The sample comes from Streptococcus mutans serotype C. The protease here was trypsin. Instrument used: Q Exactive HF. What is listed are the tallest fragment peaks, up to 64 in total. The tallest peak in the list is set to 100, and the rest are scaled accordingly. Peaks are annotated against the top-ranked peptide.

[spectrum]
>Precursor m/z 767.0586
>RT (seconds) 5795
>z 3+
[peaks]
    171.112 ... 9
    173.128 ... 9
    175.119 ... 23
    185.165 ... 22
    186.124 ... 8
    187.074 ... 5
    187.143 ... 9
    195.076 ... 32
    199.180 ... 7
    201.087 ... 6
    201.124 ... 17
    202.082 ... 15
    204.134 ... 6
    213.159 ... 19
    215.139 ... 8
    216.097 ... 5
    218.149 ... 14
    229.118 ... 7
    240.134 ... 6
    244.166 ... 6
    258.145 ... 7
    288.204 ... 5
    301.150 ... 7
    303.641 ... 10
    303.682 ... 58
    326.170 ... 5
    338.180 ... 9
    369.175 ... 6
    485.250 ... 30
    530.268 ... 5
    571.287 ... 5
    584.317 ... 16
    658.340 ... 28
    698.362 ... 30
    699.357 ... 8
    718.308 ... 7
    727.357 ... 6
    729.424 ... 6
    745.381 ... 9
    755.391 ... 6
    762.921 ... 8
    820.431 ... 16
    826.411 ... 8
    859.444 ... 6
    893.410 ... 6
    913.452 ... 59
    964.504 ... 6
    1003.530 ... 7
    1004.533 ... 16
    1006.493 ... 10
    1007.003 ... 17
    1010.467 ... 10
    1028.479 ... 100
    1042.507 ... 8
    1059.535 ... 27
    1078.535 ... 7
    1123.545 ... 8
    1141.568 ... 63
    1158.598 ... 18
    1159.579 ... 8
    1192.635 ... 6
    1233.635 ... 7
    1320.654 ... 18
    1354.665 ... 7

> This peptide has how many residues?
Number of residues: 20.

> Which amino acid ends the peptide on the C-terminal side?
Arginine, symbol R.

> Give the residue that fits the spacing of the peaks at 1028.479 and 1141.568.
The gap comes to 113.089. The residue that fits is leucine or isoleucine (L/I), residue mass 113.084.

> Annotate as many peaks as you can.
y1 (175.119); y2 (338.180); y3 (485.250); y4 (584.317); y5 (698.362); y6 (826.411); y7 (913.452); y8 (1028.479); y9 (1141.568); y9²⁺ (571.287); y11 (1354.665); b6 (658.340); b7 (745.381); b10 (1059.535); b10²⁺ (530.268); b11 (1158.598); y8-H2O (1010.467); y9-H2O (1123.545); b3-NH3 (326.170); b7-H2O (727.357); b10-NH3 (1042.507); internal IS-CO (173.128); internal VL-CO (185.165); internal IS (201.124); internal SN (202.082); internal VL (213.159); internal SQ (216.097); internal DI (229.118); internal SNV (301.150)

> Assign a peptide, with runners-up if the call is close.
VKDISDSISNVLDSQNVFYR
Estimated confidence: 99%
Alternative assignments: none in contention